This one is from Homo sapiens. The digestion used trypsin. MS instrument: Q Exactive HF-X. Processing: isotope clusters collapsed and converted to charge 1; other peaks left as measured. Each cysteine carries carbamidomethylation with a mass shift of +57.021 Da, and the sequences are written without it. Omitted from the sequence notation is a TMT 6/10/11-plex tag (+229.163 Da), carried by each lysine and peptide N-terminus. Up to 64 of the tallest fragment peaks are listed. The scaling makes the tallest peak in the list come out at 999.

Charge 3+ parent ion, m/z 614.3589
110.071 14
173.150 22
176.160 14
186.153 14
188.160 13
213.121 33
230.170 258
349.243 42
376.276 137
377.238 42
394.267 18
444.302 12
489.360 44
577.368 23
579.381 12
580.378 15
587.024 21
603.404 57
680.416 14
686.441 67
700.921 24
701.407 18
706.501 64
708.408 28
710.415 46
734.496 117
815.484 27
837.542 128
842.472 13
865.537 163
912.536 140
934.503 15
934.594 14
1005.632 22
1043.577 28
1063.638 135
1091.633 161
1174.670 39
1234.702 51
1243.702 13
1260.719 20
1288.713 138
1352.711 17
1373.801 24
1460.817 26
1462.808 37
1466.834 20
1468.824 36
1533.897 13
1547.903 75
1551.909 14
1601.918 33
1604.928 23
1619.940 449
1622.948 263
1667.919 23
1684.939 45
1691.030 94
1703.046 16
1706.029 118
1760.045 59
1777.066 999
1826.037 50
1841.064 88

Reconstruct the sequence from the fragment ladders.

Precursor m/z 614.3589 at 3+ works out to 1840.055 Da neutral mass.

y ions: C-terminus first, starting mass water plus a proton (19.018):
y1 376.276: +357.258 = K(+229.16)
y2 489.360: +113.084 = L/I
y3 603.404: +114.044 = N
Intact peptide (MH+) less the final y ion: 1237.66 = a stretch of undetermined residues

b ions in order from the N-terminus, measured from a proton (1.007):
b1 377.238: +376.231 = F with the terminal +229.16
b2 734.496: +357.258 = K(+229.16)
b3 865.537: +131.041 = M
b5 1091.633: +226.096 = a gap that could be E + P
b7 1352.711: +261.078 = a gap that could be C(+57.02) + T, or M(+15.99) + N
Whole peptide (MH+, less water) minus the last b ion: 470.34 = a gap that could be K(+229.16) + L/I

Joining the ladders at b 1091.633 and y 603.404: 147.03 = M(+15.99)

Together the steps give FKM[gap 226.096]M[Oxidation]NLK, with each open stretch written as its mass. Leu and Ile weigh the same, so both are written L.

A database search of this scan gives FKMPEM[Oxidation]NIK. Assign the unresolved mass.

226.096: PE, 226.095 by calculation
Peptide mass: 1840.056 Da (calculated).

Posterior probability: 0.99
Peak labels: 376.276 (y1), 489.360 (y2), 603.404 (y3), 377.238 (b1), 734.496 (b2), 865.537 (b3), 1091.633 (b5), 1352.711 (b7), 686.441 (y4-CH4SO), 815.484 (y5-CH4SO), 912.536 (y6-CH4SO), 1043.577 (y7-CH4SO), 1174.670 (b6-CH4SO), 1288.713 (b7-CH4SO), 349.243 (a1), 706.501 (a2), 837.542 (a3), 1063.638 (a5), 1841.064 (prec), 230.170 (tag ion)